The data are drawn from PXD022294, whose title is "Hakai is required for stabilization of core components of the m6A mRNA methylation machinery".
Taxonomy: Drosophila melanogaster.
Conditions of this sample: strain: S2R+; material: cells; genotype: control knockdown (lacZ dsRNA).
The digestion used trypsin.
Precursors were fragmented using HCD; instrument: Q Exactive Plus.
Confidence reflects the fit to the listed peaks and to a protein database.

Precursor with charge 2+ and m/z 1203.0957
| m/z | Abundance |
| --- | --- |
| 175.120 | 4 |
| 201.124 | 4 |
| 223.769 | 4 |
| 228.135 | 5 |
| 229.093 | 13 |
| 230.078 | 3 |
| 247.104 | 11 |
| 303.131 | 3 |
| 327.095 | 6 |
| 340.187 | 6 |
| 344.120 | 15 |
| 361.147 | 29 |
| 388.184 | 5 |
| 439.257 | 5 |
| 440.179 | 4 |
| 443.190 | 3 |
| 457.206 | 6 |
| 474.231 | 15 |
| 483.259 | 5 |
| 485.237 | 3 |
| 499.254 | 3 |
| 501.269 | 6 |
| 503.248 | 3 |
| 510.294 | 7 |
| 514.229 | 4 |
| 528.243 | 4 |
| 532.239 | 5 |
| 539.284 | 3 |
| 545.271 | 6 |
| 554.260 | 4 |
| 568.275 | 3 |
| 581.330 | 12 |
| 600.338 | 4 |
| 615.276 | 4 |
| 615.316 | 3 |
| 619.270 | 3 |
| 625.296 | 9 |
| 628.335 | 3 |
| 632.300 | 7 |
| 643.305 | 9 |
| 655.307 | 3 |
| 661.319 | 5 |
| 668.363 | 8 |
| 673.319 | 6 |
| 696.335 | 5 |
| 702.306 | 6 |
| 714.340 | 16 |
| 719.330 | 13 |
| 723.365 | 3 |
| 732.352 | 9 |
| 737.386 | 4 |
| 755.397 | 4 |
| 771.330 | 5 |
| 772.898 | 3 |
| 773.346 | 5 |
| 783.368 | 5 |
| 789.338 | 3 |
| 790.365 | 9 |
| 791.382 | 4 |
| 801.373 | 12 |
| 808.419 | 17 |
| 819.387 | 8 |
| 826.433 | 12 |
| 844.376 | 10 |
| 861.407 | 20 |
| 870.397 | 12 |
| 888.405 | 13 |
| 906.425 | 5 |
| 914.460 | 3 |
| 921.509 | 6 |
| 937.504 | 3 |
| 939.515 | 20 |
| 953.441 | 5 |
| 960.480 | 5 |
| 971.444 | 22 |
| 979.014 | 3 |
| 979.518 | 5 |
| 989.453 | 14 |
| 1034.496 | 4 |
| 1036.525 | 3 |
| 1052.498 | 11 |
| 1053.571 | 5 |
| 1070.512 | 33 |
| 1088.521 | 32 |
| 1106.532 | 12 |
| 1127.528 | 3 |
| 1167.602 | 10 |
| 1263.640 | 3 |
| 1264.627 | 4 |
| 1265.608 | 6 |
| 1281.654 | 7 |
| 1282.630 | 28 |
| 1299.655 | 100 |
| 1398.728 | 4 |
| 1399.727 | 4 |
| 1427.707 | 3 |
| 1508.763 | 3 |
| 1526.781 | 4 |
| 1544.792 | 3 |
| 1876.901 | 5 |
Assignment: TVSQSSAASSTVPELVAASSAINNN (confidence 0.99)
Calculated monoisotopic mass: 2404.1718 Da
Bond coverage: 17 of 24
Organism: Drosophila melanogaster
Measured neutral mass: 2404.177 Da
Order taken from the database: T1-V2, S3-S5, S6-A7, P13-L15
Peak assignments: 247.104 is y2 +NN; 361.147 is y3 +N; 474.231 is y4 +I; 545.271 is y5 +A; 632.300 is y6 +S; 719.330 is y7 +S; 790.365 is y8 +A; 861.407 is y9 +A; 960.480 is y10 +V; 1299.655 is y13 +PEL; 1398.728 is y14 +V; 201.124 is b2 +TV; 503.248 is b5 +SQS; 661.319 is b7 +SA; 732.352 is b8 +A; 819.387 is b9 +S; 906.425 is b10 +S; 1106.532 is b12 +TV; 1544.792 is b16; 229.093 is y2-H2O; 230.078 is y2-NH3; 344.120 is y3-NH3; 457.206 is y4-NH3; 528.243 is y5-NH3; 615.276 is y6-NH3; 702.306 is y7-NH3; 773.346 is y8-NH3; 844.376 is y9-NH3; 1281.654 is y13-H2O; 1282.630 is y13-NH3; 485.237 is b5-H2O; 643.305 is b7-H2O; 714.340 is b8-H2O; 801.373 is b9-H2O; 888.405 is b10-H2O; 989.453 is b11-H2O; 1088.521 is b12-H2O; 1427.707 is b15-H2O; 1526.781 is b16-H2O; 228.135 is internal-IN; 303.131 is internal-SQS; 340.187 is internal-PEL; 439.257 is internal-VPEL; 510.294 is internal-PELVA; 581.330 is internal-PELVAA; 1399.727 is y14 13C